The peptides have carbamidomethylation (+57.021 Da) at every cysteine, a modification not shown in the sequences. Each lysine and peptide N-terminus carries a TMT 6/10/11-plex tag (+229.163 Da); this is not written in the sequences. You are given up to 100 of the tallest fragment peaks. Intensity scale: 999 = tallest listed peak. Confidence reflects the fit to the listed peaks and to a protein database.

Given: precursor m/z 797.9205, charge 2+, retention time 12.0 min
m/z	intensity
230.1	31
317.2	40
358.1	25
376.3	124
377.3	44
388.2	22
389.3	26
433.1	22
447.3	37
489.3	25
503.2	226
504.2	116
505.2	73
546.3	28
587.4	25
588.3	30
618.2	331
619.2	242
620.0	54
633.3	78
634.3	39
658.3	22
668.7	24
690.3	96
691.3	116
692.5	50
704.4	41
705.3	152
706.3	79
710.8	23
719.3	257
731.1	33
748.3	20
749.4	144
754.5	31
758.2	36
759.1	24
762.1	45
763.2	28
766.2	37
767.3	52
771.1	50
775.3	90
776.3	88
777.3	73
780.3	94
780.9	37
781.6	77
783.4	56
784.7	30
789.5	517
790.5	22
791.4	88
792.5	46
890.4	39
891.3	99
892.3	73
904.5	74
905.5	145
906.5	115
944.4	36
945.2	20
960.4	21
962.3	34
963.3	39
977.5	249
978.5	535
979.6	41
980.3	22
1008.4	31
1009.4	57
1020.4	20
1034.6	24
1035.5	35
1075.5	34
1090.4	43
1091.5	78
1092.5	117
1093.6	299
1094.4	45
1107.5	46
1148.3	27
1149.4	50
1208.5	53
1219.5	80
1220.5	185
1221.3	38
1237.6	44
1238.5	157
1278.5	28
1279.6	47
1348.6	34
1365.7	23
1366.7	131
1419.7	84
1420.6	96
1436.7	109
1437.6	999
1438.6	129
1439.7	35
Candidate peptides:
1. SADDSVSAQEK (0.99)
Elemental formula: C60[13C]8H113N15[15N]2O26; Monoisotopic mass: 1593.8252 Da; Precursor error: +0.8 ppm; Matched intensity: 25%; Bonds covered: 10 of 10; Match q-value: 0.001; Source protein: Translation initiation factor IF-2 (infB, P0A706); Order not shown by the fragments: none
Peak labels: 317.2 [b1], 376.3 [y1], 377.3 [y1 13C], 388.2 [b2], 489.3 [y7^2], 503.2 [b3], 505.2 [y2], 618.2 [b4], 633.3 [y3], 634.3 [y3 13C], 704.4 [y4], 705.3 [b5], 706.3 [b5 13C], 791.4 [y5], 792.5 [y5 13C], 890.4 [y6], 891.3 [b7], 892.3 [b7 13C], 944.4 [b8-H2O], 945.2 [b8-H2O 13C], 977.5 [y7], 1075.5 [y8-NH3], 1090.4 [b9], 1092.5 [y8], 1219.5 [b10]

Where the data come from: Species sampled: Escherichia coli. Experimental condition: strain: DH5-alpha; material: cell lysate digest; medium: LB broth. Peptides were produced with trypsin as the protease. Acquired on Orbitrap Fusion with CID. MS2 resolution: low (0.5 m/z tolerance).